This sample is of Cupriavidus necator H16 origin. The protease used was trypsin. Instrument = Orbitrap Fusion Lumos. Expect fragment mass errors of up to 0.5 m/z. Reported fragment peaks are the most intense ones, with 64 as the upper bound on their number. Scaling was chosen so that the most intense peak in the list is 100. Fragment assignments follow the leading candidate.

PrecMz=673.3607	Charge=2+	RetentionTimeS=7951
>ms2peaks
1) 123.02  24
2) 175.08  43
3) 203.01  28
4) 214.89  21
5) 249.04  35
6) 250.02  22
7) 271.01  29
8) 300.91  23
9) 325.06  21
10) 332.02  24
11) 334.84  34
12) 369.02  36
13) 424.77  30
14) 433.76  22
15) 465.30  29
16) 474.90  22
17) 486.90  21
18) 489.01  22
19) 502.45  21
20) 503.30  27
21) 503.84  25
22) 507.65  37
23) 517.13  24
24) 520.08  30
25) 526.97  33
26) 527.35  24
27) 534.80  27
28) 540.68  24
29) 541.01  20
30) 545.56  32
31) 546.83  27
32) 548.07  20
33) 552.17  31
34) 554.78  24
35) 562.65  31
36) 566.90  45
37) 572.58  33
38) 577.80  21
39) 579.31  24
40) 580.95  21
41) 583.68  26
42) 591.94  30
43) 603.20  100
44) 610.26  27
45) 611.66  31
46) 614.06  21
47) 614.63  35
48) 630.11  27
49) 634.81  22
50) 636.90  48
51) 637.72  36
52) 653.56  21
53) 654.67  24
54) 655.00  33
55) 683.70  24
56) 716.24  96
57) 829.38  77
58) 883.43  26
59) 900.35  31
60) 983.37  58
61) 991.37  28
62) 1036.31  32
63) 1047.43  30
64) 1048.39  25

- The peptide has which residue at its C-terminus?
  Residue: arginine (R).

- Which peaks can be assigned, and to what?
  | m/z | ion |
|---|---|
| 175.08 | y1 +R |
| 603.20 | y5 |
| 716.24 | y6 +L |
| 829.38 | y7 +I |
| 900.35 | y8 +A |
| 1047.43 | y9 +M[Oxidation] |
| 580.95 | y10²⁺ +I |
| 517.13 | b6 |
| 630.11 | b7 +I |
| 883.43 | y8-NH3 |
| 271.01 | a4 |
| 1048.39 | y9 13C |

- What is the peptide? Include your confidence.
  AGGIM[Oxidation]AILGELER
P(correct): 99%

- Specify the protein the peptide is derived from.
  Dihydroxy-acid dehydratase (ilvD, Q0K4J3), residues 334 to 346.

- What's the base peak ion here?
  The signal at m/z 603.20 corresponds to y5, namely the last 5 residues (GELER), charge 1+.

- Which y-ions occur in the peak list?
  y1, y5, y6, y7, y8, y9 and y10.

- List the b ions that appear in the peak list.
  b6 and b7.